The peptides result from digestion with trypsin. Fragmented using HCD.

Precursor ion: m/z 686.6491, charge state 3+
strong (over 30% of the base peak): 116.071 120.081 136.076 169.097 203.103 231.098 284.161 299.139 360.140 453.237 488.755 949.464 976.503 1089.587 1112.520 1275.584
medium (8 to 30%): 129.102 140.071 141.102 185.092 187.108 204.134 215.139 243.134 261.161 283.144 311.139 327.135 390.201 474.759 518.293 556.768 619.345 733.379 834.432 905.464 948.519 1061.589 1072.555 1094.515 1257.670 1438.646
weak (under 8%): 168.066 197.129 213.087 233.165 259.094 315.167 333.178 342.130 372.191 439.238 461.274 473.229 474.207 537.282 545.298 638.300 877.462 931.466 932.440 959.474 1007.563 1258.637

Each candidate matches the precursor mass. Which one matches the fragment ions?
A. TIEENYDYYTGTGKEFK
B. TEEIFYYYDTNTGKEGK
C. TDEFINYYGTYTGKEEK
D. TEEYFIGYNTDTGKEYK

Selected: B, TEEIFYYYDTNTGKEGK. Looking at matched b and y ions, we get 2 for A, 16 for B, 1 for C and 5 for D.

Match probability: 99%
Explained peaks:
Y immonium	136.08
a2	203.10
b2	231.10
y10	1112.52
F immonium	120.08
b3	360.14
internal YY-28	299.14
y9	949.46
y11	1275.58
internal FY-28	283.14
y8	834.43
internal EI-28	215.14
internal FY	311.14
internal EI	243.13
y5	518.29
y2-17	187.11
y6	619.35
y1-18	129.10
internal EIF	390.20
y7	733.38
internal YY	327.14
internal IF	261.16
y2	204.13
y12	1438.65
y10^2+	556.77
y10-18	1094.52
y9-17	932.44
y11^2+	638.30
y3-18	315.17
internal EE	259.09
internal EIF-18	372.19
internal IF-28	233.17
b4	473.23
y3	333.18
b3-18	342.13
y4	461.27
b2-18	213.09